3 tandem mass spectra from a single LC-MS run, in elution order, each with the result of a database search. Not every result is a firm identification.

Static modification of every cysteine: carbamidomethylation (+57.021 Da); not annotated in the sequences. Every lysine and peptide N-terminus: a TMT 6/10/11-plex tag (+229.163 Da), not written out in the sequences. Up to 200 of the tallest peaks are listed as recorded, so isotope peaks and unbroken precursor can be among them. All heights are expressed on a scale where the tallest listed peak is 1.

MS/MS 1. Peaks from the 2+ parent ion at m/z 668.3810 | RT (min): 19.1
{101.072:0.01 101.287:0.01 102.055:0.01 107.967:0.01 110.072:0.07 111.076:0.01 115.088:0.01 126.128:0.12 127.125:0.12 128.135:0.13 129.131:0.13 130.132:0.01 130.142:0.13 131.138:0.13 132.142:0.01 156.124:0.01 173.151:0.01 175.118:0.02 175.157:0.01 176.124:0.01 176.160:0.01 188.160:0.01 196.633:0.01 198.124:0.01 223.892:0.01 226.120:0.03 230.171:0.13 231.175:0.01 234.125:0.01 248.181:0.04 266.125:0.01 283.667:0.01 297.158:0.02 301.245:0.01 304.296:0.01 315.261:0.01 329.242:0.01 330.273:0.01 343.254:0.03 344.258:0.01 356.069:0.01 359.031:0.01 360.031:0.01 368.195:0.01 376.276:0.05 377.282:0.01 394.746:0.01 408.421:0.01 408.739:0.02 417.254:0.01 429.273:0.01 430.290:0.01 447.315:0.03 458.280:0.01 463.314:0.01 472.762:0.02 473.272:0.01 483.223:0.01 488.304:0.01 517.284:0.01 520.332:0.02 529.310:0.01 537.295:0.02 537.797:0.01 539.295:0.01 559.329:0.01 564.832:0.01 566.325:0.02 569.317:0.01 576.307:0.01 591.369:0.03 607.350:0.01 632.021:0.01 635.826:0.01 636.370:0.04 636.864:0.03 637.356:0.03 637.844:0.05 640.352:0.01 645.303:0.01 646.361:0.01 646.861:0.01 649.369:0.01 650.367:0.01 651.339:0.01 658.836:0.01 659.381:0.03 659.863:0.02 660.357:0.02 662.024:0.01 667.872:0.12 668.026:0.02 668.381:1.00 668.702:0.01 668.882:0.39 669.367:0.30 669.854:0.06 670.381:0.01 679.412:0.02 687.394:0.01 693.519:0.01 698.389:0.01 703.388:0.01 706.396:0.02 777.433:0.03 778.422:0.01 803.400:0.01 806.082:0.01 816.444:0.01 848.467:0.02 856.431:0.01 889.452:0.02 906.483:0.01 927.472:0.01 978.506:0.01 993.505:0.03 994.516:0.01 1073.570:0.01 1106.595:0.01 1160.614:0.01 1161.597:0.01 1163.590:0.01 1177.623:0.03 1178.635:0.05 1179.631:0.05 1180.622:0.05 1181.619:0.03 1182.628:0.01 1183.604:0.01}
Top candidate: ISEQSDAK
How sure: 45%
Next best: LSEQEGSK - 15%
Peak annotations (top candidate): 101.072 = imm(Q), 102.055 = imm(E), 126.128 = reporter, 127.125 = reporter, 128.135 = reporter, 129.131 = reporter, 130.132 = reporter, 130.142 = reporter, 131.138 = reporter, 132.142 = reporter isotope, 230.171 = cleaved tag, 231.175 = cleaved tag isotope, 315.261 = a1, 343.254 = b1, 344.258 = b1 isotope, 376.276 = y1, 377.282 = y1 isotope, 430.290 = b2, 447.315 = y2, 559.329 = b3, 649.369 = y4, 659.381 = precursor-H2O++, 659.863 = precursor-NH3++, 668.381 = precursor++, 668.882 = precursor++ isotope, 687.394 = b4, 777.433 = y5, 889.452 = b6, 906.483 = y6, 993.505 = y7, 994.516 = y7 isotope

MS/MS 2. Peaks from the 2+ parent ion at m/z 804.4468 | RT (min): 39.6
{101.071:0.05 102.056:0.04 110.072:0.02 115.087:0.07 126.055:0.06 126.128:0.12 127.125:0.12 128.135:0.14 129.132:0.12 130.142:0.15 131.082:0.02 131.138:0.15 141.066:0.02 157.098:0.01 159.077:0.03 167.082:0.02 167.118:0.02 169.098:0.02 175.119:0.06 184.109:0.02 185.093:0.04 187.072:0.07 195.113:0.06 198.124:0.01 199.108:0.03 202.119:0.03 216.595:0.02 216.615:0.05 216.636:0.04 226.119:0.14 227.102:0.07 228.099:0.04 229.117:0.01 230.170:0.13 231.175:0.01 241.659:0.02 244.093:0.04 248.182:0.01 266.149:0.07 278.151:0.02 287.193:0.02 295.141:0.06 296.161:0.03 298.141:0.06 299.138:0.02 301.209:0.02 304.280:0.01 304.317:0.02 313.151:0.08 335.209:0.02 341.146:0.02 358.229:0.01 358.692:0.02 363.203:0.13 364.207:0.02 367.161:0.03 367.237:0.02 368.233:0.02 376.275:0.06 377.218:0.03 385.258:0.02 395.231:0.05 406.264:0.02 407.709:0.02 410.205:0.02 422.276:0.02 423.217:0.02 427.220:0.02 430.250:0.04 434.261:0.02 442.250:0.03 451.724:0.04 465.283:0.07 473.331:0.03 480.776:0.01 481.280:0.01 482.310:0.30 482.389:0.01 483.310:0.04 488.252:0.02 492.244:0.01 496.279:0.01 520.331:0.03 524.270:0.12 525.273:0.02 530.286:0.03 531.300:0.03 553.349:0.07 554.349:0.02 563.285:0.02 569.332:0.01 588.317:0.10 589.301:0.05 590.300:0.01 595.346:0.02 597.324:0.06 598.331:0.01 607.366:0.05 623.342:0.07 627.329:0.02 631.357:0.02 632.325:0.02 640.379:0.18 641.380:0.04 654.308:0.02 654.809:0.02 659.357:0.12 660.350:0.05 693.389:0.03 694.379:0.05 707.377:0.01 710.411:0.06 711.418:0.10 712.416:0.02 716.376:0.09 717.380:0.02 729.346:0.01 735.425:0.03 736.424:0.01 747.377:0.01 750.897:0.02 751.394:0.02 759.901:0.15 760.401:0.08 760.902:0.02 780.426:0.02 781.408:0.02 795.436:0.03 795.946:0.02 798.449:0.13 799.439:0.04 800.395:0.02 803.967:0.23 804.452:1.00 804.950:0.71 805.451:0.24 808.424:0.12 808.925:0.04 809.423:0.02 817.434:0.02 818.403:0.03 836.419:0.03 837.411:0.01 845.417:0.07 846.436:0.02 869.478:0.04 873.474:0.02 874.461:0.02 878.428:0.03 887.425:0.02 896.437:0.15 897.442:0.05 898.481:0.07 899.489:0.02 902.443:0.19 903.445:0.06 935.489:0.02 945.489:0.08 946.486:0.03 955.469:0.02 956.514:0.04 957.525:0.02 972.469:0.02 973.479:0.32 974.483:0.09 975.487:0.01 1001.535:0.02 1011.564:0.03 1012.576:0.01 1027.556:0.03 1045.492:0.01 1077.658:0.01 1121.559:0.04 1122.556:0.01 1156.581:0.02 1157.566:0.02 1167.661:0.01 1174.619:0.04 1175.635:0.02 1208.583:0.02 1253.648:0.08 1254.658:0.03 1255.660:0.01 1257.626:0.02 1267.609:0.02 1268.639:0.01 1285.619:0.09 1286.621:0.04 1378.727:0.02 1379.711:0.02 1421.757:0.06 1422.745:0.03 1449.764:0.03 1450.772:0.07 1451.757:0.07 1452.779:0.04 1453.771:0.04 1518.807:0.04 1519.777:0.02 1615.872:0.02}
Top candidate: GFYIYQSGSK
How sure: 90%
Next best: none close
PTMs: only the fixed ones
Explained intensity: 33%
Protein match: Trifunctional enzyme subunit alpha, mitochondrial (Hadha, Q64428)
Species: Rattus norvegicus
Order taken from the database: G8-S9
Peak annotations: 101.071 = imm(Q), 126.128 = reporter, 127.125 = reporter, 128.135 = reporter, 129.132 = reporter, 130.142 = reporter, 131.138 = reporter, 230.170 = cleaved tag, 231.175 = cleaved tag isotope, 287.193 = b1, 376.275 = y1, 406.264 = a2, 434.261 = b2, 520.331 = y3, 569.332 = a3, 597.324 = b3, 598.331 = b3 isotope, 607.366 = y4, 710.411 = b4, 735.425 = y5, 736.424 = y5 isotope, 795.436 = precursor-H2O++, 804.452 = precursor++, 804.950 = precursor++ isotope, 805.451 = precursor++ 2nd isotope, 873.474 = b5, 898.481 = y6, 899.489 = y6 isotope, 1001.535 = b6, 1011.564 = y7, 1012.576 = y7 isotope, 1174.619 = y8
Probable second peptide in the scan: AETGAGEGAPSQPPTVEVASDPQPPPAPEASASASAPPLR, 5+, precursor 805.01. Ions: 175.119 = y1, 385.258 = y3, 430.250 = b2, 482.310 = y4, 531.300 = b3, 553.349 = y5, 588.317 = b4, 640.379 = y6, 659.357 = b5, 711.418 = y7, 716.376 = b6, 798.449 = y8, 845.417 = b7, 902.443 = b8, 956.514 = y10, 973.479 = b9, 1027.556 = y11, 1157.566 = b11, 1253.648 = y13, 1285.619 = b12

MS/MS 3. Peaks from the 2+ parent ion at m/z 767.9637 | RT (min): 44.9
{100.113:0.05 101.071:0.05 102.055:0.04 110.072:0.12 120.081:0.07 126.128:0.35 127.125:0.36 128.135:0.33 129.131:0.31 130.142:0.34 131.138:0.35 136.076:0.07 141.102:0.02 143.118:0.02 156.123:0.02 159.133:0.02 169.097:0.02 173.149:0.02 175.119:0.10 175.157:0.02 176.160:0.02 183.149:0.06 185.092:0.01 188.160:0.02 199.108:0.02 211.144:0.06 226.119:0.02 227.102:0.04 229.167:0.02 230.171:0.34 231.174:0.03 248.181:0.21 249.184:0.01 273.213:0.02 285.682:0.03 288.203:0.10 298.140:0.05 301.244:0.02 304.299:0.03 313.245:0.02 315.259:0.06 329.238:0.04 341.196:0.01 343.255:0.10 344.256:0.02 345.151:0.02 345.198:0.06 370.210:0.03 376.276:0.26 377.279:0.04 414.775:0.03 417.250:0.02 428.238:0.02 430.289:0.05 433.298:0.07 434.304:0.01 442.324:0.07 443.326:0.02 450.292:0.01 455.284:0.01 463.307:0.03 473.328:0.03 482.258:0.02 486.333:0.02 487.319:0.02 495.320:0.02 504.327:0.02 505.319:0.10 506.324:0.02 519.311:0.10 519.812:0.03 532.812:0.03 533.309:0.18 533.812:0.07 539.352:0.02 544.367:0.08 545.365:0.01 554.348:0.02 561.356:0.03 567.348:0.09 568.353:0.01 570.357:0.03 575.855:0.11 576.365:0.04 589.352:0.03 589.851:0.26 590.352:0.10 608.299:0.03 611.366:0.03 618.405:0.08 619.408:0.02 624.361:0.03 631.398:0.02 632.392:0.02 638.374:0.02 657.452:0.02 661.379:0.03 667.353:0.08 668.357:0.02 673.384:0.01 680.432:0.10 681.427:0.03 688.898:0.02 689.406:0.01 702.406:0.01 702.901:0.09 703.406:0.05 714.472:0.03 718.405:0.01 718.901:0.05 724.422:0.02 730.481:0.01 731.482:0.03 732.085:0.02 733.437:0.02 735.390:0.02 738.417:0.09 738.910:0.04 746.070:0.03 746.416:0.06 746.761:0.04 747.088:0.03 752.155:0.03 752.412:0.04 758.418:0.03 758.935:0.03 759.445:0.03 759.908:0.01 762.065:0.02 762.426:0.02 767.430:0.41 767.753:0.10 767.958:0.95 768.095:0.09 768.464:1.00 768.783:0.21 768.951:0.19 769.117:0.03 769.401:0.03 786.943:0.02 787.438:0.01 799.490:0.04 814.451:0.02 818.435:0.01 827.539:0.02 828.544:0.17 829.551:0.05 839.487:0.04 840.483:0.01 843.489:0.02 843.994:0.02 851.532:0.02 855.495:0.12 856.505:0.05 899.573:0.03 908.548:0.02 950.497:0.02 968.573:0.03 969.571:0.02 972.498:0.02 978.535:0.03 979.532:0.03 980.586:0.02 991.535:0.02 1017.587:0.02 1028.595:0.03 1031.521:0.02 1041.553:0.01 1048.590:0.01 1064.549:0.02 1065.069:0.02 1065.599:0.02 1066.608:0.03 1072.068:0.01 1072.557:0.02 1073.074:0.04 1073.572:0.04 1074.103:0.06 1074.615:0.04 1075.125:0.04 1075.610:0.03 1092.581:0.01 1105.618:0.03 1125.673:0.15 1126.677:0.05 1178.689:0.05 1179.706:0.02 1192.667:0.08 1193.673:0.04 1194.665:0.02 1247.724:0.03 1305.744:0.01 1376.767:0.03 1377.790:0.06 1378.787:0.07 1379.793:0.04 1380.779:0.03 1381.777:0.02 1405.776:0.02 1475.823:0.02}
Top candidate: ISHLPLVEELR
How sure: 99%
Next best: none close
PTMs: only the fixed ones
Explained intensity: 44%
Order taken from the database: P5-V7
Peak annotations: 102.055 = imm(E), 110.072 = imm(H), 126.128 = reporter, 127.125 = reporter, 128.135 = reporter, 129.131 = reporter, 130.142 = reporter, 131.138 = reporter, 175.119 = y1, 230.171 = cleaved tag, 231.174 = cleaved tag isotope, 288.203 = y2, 315.259 = a1, 343.255 = b1, 344.256 = b1 isotope, 417.250 = y3, 430.289 = b2, 495.320 = b7++, 539.352 = a3, 567.348 = b3, 568.353 = b3 isotope, 624.361 = b9++, 680.432 = b4, 767.958 = precursor++, 768.464 = precursor++ isotope, 855.495 = y7, 856.505 = y7 isotope, 968.573 = y8, 969.571 = y8 isotope, 1192.667 = y10, 1193.673 = y10 isotope, 1247.724 = b9

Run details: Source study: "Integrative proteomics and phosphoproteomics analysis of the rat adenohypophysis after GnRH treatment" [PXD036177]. Organism: Rattus norvegicus. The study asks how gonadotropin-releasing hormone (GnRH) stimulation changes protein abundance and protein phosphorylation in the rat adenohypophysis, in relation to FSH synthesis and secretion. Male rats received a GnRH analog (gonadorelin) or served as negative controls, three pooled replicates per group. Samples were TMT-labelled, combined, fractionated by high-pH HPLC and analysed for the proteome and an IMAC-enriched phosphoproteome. Recorded for this sample: material: adenohypophysis; multiplexed conditions: negative control and GnRH (gonadorelin) treated. The protease used was trypsin. The mass spectrometer used was Q Exactive HF, with HCD as the fragmentation method.